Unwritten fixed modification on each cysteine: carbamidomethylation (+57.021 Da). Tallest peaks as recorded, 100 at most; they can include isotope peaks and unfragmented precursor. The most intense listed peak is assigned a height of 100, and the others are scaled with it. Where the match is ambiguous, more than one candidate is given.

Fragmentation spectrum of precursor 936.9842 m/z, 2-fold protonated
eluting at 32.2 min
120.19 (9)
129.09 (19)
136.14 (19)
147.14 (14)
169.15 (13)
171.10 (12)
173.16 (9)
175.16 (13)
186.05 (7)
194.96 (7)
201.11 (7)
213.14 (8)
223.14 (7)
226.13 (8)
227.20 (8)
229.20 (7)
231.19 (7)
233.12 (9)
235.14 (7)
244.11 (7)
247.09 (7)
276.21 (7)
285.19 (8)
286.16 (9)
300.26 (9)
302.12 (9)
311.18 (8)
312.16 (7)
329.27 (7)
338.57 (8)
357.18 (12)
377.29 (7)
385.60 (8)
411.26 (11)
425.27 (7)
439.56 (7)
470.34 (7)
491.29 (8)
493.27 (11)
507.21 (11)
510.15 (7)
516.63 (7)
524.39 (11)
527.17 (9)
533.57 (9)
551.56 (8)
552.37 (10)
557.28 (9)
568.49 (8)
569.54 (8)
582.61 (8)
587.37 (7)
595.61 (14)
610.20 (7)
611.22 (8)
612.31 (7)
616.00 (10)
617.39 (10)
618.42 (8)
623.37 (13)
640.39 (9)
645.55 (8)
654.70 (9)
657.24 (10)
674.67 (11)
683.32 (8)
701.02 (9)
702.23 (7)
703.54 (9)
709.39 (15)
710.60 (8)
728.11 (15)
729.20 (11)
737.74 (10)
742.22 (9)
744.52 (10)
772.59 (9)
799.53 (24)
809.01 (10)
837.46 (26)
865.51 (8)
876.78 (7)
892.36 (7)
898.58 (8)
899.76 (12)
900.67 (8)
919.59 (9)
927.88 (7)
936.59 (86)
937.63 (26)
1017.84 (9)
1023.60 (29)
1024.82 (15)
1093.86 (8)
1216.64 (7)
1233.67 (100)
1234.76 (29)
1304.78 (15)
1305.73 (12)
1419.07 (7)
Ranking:
#1 VAIGNNAPISVQSMTNTR 0.99
Modified residues: none
Formula: C77H133N25O27S
Monoisotopic mass: 1871.9523 Da
Matched intensity: 28%
Backbone bonds with an ion: 9 of 17
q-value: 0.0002
From protein: 4-hydroxy-3-methylbut-2-en-1-yl diphosphate synthase (flavodoxin) (ispG, P57374)
Peak annotations: 171.10 -> b2; 175.16 -> y1; 276.21 -> y2; 491.29 -> y4; 552.37 -> b6-NH3; 617.39 -> y11^2; 623.37 -> b7-NH3; 640.39 -> b7; 709.39 -> y6; 837.46 -> y7; 919.59 -> b10-H2O; 1023.60 -> y9; 1216.64 -> y11-NH3; 1233.67 -> y11; 1234.76 -> y11 M+1; 1304.78 -> y12; 1305.73 -> y12 M+1

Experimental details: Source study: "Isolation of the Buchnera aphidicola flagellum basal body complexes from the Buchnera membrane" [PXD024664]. The sample was sourced from Buchnera aphidicola str. APS (Acyrthosiphon pisum). Recorded for this sample: strain: APS (symbiont of Acyrthosiphon pisum); material: Buchnera cells isolated from pea aphids; host: Acyrthosiphon pisum line LSR1, 4th instar. Protease: trypsin. What were the spectra measured on? Orbitrap Fusion. Fragment masses are of low resolution, good to about 0.5 m/z.